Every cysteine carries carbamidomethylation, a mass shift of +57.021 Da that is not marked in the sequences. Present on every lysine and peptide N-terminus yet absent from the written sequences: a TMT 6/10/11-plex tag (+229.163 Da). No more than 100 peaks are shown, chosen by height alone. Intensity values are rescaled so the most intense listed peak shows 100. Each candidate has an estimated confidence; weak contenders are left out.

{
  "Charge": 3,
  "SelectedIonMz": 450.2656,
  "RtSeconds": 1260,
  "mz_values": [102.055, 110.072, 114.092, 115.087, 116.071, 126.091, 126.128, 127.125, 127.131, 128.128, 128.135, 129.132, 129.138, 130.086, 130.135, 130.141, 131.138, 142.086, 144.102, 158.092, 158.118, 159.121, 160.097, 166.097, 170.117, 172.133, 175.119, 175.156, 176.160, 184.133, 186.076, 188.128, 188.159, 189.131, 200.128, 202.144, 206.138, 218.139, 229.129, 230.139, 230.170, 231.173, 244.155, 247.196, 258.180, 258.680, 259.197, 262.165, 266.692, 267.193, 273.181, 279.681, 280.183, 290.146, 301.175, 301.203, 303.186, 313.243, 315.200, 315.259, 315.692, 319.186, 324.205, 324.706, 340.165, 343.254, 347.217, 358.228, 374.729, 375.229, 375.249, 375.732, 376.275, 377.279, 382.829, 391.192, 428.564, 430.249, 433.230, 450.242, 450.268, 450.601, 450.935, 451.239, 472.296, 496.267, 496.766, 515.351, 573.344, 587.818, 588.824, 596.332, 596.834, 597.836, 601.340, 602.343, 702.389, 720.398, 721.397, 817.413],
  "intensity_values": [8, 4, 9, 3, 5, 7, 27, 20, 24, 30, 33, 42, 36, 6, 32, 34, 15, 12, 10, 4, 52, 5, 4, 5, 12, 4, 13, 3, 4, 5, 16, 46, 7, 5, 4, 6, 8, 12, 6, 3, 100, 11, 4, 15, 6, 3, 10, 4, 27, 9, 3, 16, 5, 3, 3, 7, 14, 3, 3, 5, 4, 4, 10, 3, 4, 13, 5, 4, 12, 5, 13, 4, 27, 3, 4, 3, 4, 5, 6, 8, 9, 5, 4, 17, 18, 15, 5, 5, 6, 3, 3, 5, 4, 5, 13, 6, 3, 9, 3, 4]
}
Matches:
1) LEETDRK - 99%
Molecular formula: C52[13C]8H103N13[15N]2O19 | Calculated mass: 1347.7764 Da | Precursor error: -1.0 ppm | Intensity explained: 56% | Bond coverage: 6 of 6 | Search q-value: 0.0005 | Protein match: Glutamine--tRNA ligase (Qars1, Q8BML9) | Protein positions: 196-202 | Order taken from the database: none
Interpreted peaks: 102.055 Imm-E, 126.128 reporter, 127.125 reporter, 127.131 reporter, 128.128 reporter, 128.135 reporter, 129.132 reporter, 129.138 reporter, 130.135 reporter, 130.141 reporter, 131.138 reporter, 230.170 intact tag, 231.173 intact tag isotope, 258.180 y2-NH3 2+, 258.680 y2-NH3 2+ isotope, 266.692 y2 2+, 267.193 y2 2+ isotope, 315.200 y3-H2O 2+, 315.259 a1, 315.692 y3-NH3 2+, 324.205 y3 2+, 324.706 y3 2+ isotope, 343.254 b1, 374.729 y4 2+, 375.229 y4 2+ isotope, 375.732 y4 2+ 2nd isotope, 376.275 y1, 377.279 y1 isotope, 430.249 y5-H2O 2+, 450.268 p 3+, 450.601 p 3+ isotope, 450.935 p 3+ 2nd isotope, 472.296 b2, 515.351 y2-NH3, 573.344 a3, 601.340 b3, 602.343 b3 isotope, 702.389 b4, 817.413 b5

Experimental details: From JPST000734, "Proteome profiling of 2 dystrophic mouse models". In terms of species, the sample is from Mus musculus. The sample: strain: C57BL/6 background; material: tibialis anterior muscle; health: mixed: healthy and Duchenne muscular dystrophy models; multiplexed genotypes: wild type, mdx, mdx52 (3 mice each); fraction: IEF fraction 52. enzyme=trypsin. Precursors were fragmented using HCD; instrument: Q Exactive.